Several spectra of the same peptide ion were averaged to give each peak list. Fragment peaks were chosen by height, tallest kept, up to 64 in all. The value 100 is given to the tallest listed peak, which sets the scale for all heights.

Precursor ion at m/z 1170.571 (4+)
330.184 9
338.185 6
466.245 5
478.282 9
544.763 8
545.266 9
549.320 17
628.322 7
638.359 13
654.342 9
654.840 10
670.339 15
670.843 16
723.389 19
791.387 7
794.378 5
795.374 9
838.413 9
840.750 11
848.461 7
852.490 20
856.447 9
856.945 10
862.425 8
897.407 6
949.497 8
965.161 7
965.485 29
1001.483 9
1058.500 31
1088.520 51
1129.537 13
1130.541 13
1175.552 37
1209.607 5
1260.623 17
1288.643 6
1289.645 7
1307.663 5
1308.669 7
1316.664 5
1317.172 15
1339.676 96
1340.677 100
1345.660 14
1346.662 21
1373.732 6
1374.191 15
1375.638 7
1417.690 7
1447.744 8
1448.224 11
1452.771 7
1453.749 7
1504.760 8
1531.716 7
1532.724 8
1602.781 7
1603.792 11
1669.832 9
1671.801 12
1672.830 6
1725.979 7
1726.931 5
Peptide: HNLIAPATMMQ[Deamidated]VLQYIAQHDN[Deamidated]ELN[Deamidated]FISMLPLAGYDGSLQYR (prob. 0.35); alternatively HN[Deamidated]LIAPATMMQVLQYIAQHDN[Deamidated]ELN[Deamidated]FISMLPLAGYDGSLQYR (prob. 0.25); alternatively HNLIAPATMMQVLQYIAQ[Deamidated]HDN[Deamidated]ELN[Deamidated]FISMLPLAGYDGSLQYR (prob. 0.15); alternatively HNLIAPATMMQVLQ[Deamidated]YIAQHDN[Deamidated]ELN[Deamidated]FISMLPLAGYDGSLQYR (prob. 0.10)
The fragments leave the site open.
Source protein: D-alanyl-D-alanine carboxypeptidase DacB (dacB, P24228)
Location: 362-402
Peak identities (first sequence):
330.184 9 ?
338.185 6 y2
466.245 5 y3
478.282 9 b4
544.763 8 ?
545.266 9 ?
549.320 17 b5
628.322 7 ?
638.359 13 ?
654.342 9 ?
654.840 10 b12++
670.339 15 y12++
670.843 16 y12++ isotope
723.389 19 y6
791.387 7 ?
794.378 5 ?
795.374 9 ?
838.413 9 y7
840.750 11 ?
848.461 7 ?
852.490 20 ?
856.447 9 ?
856.945 10 b15++
862.425 8 ?
897.407 6 ?
949.497 8 b9
965.161 7 ?
965.485 29 ?
1001.483 9 y8
1058.500 31 y9
1088.520 51 ?
1129.537 13 y10
1130.541 13 b20-NH3++
1175.552 37 ?
1209.607 5 b11
1260.623 17 ?
1288.643 6 ?
1289.645 7 ?
1307.663 5 ?
1308.669 7 b12
1316.664 5 ?
1317.172 15 ?
1339.676 96 y12
1340.677 100 y12 isotope
1345.660 14 ?
1346.662 21 ?
1373.732 6 ?
1374.191 15 ?
1375.638 7 ?
1417.690 7 ?
1447.744 8 ?
1448.224 11 ?
1452.771 7 y13
1453.749 7 ?
1504.760 8 ?
1531.716 7 ?
1532.724 8 ?
1602.781 7 ?
1603.792 11 ?
1669.832 9 ?
1671.801 12 ?
1672.830 6 ?
1725.979 7 ?
1726.931 5 ?

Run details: Derived from Escherichia coli. Fragmentation was done with HCD.